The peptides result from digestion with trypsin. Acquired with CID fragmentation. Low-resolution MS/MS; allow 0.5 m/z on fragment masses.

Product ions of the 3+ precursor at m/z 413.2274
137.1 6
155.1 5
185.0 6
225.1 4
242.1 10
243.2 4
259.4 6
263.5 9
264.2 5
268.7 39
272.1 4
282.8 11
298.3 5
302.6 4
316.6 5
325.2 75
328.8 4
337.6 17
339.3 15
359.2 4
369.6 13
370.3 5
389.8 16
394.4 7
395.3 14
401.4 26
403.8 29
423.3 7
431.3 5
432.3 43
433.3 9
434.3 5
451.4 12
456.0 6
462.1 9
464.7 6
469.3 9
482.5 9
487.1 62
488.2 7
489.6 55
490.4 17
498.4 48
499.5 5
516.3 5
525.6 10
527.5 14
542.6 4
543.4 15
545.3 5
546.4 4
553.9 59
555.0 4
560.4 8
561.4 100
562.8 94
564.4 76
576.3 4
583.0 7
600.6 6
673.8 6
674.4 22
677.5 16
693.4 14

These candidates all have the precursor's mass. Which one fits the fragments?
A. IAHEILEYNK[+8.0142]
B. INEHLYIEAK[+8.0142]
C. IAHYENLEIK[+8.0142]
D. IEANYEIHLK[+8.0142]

Answer A: IAHEILEYNK[+8.0142].

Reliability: very strong, 99%
Ions assigned:
ion	m/z
y1-H2O	137.1
b5²⁺	282.8
y5²⁺	337.6
b6²⁺	339.3
y6²⁺	394.4
b7²⁺	403.8
y3	432.3
b4	451.4
y8²⁺	527.5
y4-H2O	543.4
y4	561.4
y9²⁺	562.8
b5	564.4
y5	674.4
b6	677.5